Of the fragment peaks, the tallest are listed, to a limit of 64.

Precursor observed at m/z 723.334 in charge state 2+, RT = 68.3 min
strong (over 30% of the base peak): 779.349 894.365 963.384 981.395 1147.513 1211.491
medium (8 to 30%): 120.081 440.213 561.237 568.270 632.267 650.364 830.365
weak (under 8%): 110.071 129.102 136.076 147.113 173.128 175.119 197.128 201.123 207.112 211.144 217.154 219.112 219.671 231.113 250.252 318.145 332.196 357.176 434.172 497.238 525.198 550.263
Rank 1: [+27.9949]-KEAM[+15.9949]GAFDSFTVV
Certainty: medium
Other candidates: -
Explained peaks: 120.081 imm. F | 129.102 a1 | 173.128 internal-TV-CO | 201.123 internal-TV | 217.154 y2 | 219.112 internal-AF | 357.176 b3 | 440.213 b4-CH4SO | 497.238 b5-CH4SO | 561.237 b5 | 568.270 b6-CH4SO | 632.267 b6 | 830.365 b8-CH4SO | 894.365 b8 | 963.384 b9-H2O | 981.395 b9 | 1211.491 b11-H2O

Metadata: Organism of origin: Chlamydomonas reinhardtii. Conditions of this sample: material: cells, membrane-enriched pellet; treatment: UV-B; time: 16 h; medium: High Salt Medium. Cleaved with trypsin. Spectra were acquired on Q Exactive HF.